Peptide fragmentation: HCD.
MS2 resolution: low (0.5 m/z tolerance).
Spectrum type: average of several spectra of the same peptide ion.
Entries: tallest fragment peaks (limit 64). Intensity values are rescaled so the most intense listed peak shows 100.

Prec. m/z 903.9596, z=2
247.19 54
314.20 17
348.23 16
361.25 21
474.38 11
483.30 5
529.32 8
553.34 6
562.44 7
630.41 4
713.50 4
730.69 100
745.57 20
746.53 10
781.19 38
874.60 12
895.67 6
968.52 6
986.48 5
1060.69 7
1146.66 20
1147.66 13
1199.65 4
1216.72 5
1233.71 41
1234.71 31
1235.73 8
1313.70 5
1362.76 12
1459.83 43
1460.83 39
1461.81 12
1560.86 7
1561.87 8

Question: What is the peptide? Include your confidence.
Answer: {"FVTPESSQGELASLVDK": 0.99}

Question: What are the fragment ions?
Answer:
  247.19 b2
  348.23 b3
  361.25 y3
  474.38 y4
  730.69 y14++
  745.57 y7
  746.53 y7 isotope
  781.19 y15++
  874.60 y8
  1146.66 y11
  1147.66 y11 isotope
  1216.72 y12-NH3
  1233.71 y12
  1234.71 y12 isotope
  1362.76 y13
  1459.83 y14
  1460.83 y14 isotope
  1560.86 y15
  1561.87 y15 isotope